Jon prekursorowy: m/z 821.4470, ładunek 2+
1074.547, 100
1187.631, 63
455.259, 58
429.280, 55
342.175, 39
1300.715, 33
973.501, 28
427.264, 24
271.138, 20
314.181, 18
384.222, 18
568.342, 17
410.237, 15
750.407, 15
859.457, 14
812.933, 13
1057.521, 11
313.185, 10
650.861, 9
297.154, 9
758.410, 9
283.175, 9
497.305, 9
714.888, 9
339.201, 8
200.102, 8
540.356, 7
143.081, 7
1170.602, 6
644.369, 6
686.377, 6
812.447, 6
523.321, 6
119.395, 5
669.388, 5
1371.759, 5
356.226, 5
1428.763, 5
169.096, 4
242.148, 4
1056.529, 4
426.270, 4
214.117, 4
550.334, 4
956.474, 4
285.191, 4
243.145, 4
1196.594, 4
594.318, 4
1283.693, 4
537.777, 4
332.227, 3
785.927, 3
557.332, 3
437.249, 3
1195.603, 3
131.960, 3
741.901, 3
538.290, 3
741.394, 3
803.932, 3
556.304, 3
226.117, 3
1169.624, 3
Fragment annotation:
y2 +K(cam)K 332.227
y3 +P 429.280
y4 +Q 557.332
y5 +S 644.369
y6 +N 758.410
y7 +T 859.457
y8 +N 973.501
y9 +T 1074.547
y9^2 537.777
y10 +I 1187.631
y10^2 594.318
y11 +L 1300.715
y11^2 650.861
y12 +A 1371.759
y12^2 686.377
y13 +G 1428.763
y13^2 714.888
y14^2 +A 750.407
y15^2 +A 785.927
b2 +AA 143.081
b3 +A 214.117
b4 +G 271.138
b5 +A 342.175
b6 +L 455.259
b7 +I 568.342
b8 +T 669.388
y8-NH3 956.474
y9-H2O 1056.529
y9-NH3 1057.521
y10-H2O 1169.624
y10-NH3 1170.602
y11-NH3 1283.693
y14-NH3^2 741.901
b6-H2O 437.249
b7-H2O 550.334
b13-H2O 1195.603
b13-NH3 1196.594
a4 243.145
a5 314.181
a6 427.264
prec-H2O^2 812.447
prec-NH3^2 812.933
int. AAG 200.102
int. QP 226.117
int. GAL 242.148
int. PK(cam) 283.175
int. AGAL 313.185
Top candidate: AAAGALITNTNSQPK(cam)K (favoured)
Measured neutral mass: 1640.879 Da

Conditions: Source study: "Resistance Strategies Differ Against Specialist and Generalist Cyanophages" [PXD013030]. Enzyme: trypsin. MS2 spectra: HCD, acquired on Q Exactive.